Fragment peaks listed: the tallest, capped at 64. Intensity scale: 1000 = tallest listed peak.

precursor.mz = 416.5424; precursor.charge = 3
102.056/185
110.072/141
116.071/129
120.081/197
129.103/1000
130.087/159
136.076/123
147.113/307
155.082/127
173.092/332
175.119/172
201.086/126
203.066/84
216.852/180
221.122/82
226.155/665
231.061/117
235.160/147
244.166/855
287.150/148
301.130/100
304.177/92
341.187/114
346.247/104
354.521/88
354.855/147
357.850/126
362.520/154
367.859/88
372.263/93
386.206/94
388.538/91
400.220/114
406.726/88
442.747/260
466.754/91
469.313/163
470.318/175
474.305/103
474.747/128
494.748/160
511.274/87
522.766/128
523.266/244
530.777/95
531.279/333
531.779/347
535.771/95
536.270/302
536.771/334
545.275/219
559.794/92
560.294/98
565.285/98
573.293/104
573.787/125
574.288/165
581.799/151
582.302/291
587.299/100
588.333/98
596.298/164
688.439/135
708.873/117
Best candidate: AEDDETLQAKK
Conf.: fairly confident
Formula: C51H86N14O22; Mass error: +1.0 ppm; Intensity explained: 22%; Cleavages seen: 6 of 10; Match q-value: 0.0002; Taxon: Mus musculus
Marked peaks:
y1	147.113
y3	346.247
y4	474.305
y6	688.439
y8²⁺	466.754
b2	201.086
y1-H2O	129.103
y1-NH3	130.087
a2	173.092
Imm-E	102.056

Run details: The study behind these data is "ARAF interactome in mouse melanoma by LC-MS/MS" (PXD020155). Species of origin: Mus musculus. Sample conditions: strain: NRAS-mutated mouse melanoma cells; material: cultured melanoma cells; medium: HAM F-12 with 10% fetal bovine serum; extract: anti-ARAF immunoprecipitation, on-bead tryptic digest. Proteolysis was carried out with trypsin. Setup: Q Exactive HF-X, HCD.